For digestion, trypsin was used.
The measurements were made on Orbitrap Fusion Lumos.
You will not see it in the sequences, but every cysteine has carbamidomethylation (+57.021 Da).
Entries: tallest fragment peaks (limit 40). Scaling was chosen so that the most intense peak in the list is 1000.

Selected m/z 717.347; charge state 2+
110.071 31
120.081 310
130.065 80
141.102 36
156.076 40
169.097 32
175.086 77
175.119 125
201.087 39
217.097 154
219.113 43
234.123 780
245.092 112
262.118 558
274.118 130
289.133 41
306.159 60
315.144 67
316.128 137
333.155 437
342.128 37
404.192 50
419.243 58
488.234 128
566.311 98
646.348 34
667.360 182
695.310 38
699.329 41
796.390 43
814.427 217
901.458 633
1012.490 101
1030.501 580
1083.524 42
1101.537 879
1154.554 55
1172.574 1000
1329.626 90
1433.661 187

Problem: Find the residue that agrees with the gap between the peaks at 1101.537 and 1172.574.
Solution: The gap equals 71.037 and corresponds to alanine (A), which has a residue mass of 71.037.

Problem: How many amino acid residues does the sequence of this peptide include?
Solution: Residue count: 12.

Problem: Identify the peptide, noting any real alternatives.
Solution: NFAAESFTFLMR (99%)

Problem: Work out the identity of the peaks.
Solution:
imm F 120.08
y1+ 175.12
int. AE 201.09
int. FA 219.11
a2+ 234.12
b2-NH3+ 245.09
b2+ 262.12
y2-NH3+ 289.13
y2+ 306.16
b3-H2O+ 315.14
b3-NH3+ 316.13
b3+ 333.16
b4+ 404.19
y3+ 419.24
y4+ 566.31
y5+ 667.36
y6+ 814.43
y7+ 901.46
y8-H2O+ 1012.49
y8+ 1030.50
y9-H2O+ 1083.52
y9+ 1101.54
y10-H2O+ 1154.55
y10+ 1172.57

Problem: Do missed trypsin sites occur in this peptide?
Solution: Zero missed sites.